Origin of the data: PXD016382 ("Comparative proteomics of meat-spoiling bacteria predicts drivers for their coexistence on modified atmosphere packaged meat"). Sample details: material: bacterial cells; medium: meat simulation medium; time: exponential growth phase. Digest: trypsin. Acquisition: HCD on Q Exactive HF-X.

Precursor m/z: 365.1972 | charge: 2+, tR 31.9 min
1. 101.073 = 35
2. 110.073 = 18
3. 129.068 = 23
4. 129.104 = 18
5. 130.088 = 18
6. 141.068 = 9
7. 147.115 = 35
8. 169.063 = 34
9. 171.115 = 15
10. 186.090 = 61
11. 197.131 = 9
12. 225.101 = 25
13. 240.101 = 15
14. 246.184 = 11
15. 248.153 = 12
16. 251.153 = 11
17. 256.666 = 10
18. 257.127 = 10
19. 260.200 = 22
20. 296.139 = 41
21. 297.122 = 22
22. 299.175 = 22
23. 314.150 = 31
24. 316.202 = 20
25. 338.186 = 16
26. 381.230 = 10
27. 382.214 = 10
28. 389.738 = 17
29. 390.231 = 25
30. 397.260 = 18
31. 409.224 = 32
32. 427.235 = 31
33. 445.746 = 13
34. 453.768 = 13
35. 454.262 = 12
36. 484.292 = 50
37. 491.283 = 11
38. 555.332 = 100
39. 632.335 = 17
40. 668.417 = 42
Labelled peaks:
130.088 y(1)-NH3+
147.115 y(1)+
246.184 y(2)+
632.335 y(6)+
Proposed sequence: PADAEVK
P(correct): 35%